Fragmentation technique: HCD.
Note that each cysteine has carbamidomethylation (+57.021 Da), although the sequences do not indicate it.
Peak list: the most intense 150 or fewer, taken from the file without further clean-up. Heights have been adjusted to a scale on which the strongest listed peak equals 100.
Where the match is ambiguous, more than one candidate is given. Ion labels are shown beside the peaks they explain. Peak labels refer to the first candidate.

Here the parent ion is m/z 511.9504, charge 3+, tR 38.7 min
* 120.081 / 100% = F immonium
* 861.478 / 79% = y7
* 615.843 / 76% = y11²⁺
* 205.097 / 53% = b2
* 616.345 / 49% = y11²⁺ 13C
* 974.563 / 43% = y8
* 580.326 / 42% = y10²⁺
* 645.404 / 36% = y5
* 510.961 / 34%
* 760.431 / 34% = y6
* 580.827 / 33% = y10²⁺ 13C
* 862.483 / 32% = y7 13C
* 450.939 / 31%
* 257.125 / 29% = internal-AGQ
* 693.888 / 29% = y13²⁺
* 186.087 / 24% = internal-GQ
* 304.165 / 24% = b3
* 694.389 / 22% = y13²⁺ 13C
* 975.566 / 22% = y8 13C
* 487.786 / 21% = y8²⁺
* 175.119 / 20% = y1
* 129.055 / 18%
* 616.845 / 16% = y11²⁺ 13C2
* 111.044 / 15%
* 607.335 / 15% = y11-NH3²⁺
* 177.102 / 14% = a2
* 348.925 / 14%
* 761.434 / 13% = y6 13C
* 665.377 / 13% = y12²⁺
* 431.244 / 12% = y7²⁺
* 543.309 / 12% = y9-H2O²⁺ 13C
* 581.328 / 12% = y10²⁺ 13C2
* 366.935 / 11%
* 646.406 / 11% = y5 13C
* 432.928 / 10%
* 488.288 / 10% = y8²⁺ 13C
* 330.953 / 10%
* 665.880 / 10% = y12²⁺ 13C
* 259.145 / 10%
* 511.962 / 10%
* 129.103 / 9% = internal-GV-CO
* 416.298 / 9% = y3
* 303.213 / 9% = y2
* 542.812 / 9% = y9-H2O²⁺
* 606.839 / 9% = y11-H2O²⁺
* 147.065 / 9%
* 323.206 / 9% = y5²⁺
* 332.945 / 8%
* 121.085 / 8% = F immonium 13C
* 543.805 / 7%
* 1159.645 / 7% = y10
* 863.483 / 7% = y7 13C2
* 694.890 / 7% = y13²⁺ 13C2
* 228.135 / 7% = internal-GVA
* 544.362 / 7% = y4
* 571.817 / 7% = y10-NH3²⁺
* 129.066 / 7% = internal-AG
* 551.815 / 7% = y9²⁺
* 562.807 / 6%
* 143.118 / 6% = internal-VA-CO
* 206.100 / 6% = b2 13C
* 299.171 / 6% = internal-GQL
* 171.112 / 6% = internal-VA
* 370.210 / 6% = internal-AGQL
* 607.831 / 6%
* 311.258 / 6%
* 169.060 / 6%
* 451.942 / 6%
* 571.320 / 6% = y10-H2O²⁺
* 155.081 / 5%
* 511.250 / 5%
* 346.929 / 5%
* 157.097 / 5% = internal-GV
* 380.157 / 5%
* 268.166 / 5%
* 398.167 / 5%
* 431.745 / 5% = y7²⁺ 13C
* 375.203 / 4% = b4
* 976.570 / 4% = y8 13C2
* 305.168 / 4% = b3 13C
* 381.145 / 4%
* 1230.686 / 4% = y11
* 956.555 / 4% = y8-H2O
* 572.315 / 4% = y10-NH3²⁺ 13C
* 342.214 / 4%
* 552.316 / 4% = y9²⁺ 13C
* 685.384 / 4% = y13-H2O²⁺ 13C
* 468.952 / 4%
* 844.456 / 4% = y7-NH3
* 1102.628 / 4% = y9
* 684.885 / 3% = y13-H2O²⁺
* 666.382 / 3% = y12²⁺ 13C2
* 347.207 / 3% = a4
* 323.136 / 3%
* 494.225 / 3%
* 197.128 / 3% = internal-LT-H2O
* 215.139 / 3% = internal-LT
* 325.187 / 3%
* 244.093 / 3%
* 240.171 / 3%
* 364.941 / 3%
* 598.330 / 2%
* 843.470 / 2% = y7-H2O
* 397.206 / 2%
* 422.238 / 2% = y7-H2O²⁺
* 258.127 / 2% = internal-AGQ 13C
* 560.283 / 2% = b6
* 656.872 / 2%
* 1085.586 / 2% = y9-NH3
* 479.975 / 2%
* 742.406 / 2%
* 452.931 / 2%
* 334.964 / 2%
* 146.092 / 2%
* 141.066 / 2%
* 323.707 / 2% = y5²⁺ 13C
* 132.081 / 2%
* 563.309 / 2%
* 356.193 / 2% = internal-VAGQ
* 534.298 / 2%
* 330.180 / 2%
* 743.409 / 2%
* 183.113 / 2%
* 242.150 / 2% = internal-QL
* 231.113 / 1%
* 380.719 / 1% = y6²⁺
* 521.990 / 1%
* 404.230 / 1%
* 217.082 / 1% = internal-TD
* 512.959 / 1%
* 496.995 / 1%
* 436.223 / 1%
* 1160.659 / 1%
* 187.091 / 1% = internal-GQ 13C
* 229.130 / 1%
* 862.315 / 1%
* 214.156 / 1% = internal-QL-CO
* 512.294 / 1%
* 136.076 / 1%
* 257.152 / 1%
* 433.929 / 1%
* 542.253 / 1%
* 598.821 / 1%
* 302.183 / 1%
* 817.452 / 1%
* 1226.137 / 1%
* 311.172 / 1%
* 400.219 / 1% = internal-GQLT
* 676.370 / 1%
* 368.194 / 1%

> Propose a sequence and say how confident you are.
FGVAGQLTDTQIKR 99%

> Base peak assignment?
For m/z 120.081, the assignment is F immonium: the immonium ion of phenylalanine.

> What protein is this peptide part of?
Serine/threonine-protein kinase 24 (STK24, Q9Y6E0), residues 175 to 188 (not unique: other genes encoding it, 2).

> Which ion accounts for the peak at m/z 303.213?
The peak at m/z 303.213 is assigned to y2, which represents the last 2 residues (KR), charge 1+.